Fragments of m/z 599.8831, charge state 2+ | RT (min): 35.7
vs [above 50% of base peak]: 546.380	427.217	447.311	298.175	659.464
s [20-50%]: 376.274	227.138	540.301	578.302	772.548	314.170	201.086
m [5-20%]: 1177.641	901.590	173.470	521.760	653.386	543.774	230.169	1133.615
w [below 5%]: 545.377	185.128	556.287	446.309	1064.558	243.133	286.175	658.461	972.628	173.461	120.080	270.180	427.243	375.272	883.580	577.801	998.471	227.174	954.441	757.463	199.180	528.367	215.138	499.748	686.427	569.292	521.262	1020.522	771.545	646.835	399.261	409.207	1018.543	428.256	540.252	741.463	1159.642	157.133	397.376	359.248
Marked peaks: y1 = 376.274; y2 = 447.311; y3 = 546.380; y4 = 659.464; y5 = 772.548; y6 = 901.590; y7 = 972.628; b2 = 227.138; b3 = 298.175; b4 = 427.217; b5 = 540.301; b6 = 653.386; y1-NH3 = 359.248; y3-H2O = 528.367; y6-H2O = 883.580; b4-H2O = 409.207; a3 = 270.180; internal LA-CO = 157.133; internal LA = 185.128; internal LI-CO = 199.180; internal AE = 201.086; internal EL-CO = 215.138; internal LI = 227.174; internal EL = 243.133; internal LAE = 314.170; intact tag = 230.169
Sequence: [Acetyl]-ALAELIVAK[TMT6plex]
Assignment confidence: 99%
Formula: C53[13C]4H100N11[15N]O15; Theoretical neutral mass: 1197.7536 Da; Error: -1.6 ppm; Matched intensity: 83%; Bond coverage: 7 of 8; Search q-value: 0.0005; Protein: CID domain-containing protein (CTHT_0061280, G0SF97); Protein's organism: Chaetomium thermophilum; Measured neutral mass: 1197.752 Da; Residues whose order the peaks leave open: A1-L2

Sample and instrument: The sample comes from Thermochaetoides thermophila. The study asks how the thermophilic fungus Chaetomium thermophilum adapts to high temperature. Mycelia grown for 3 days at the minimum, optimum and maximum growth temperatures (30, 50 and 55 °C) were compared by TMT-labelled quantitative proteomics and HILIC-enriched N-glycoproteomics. Recorded for this sample: strain: CGMCC 3.17990; material: mycelium; medium: CCM medium; time: 3 days growth; temperature: 30, 50 and 55 °C mixed in one TMT set; fraction: 5. Peptides were produced with trypsin as the protease. For these measurements the instrument was Q Exactive Plus and fragmentation was done by HCD.